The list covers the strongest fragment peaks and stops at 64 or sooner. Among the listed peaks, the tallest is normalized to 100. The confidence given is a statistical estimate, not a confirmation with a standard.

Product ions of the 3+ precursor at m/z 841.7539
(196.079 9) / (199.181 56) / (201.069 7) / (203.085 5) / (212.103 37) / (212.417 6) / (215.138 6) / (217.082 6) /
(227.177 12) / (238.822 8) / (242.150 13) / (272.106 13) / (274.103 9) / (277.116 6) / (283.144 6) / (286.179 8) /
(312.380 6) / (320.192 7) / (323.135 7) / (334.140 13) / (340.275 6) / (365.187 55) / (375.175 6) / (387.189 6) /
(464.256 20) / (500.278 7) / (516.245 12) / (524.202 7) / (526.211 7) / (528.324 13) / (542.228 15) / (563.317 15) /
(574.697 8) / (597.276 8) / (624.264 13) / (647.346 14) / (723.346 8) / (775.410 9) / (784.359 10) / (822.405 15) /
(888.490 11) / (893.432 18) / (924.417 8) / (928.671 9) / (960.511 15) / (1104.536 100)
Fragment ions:
- y(3), 365.187
- y(4), 464.256
- y(5), 563.317
- y(8), 822.405
- y(9), 893.432
- y(11), 1104.536
- b(2), 227.177
- b(5), 500.278
- b(6), 647.346
- b(9), 888.490
- a(2), 199.181
- internal-AM, 203.085
- internal-PN, 212.103
- internal-SE, 217.082
- internal-IGA, 242.150
- internal-SGE, 274.103
- internal-VVS, 286.179
- internal-GEF, 334.140
- internal-ISGE, 387.189
Candidate peptides:
* LISGEFIGALAMSEPNAGSDVVSMK, probability 90%
Formula: C109H179N27O37S2; Precursor mass error: +0.1 ppm; Intensity explained: 64%; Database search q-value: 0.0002; Species: Mus musculus; Order not fixed by the main ion series: S3-E5, I7-A9, L10-E14, P15-N16, G18-D20, S23-K25

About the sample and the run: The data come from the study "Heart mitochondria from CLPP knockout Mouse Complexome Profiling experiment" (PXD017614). This sample is of Mus musculus origin. Experimental condition: material: heart mitochondria; extract: digitonin, BN-PAGE gel slices. The digesting enzyme was trypsin. Instrument | Q Exactive. Peaks come from MaxQuant's processed lists, in which most multiply charged fragments are given as 1+.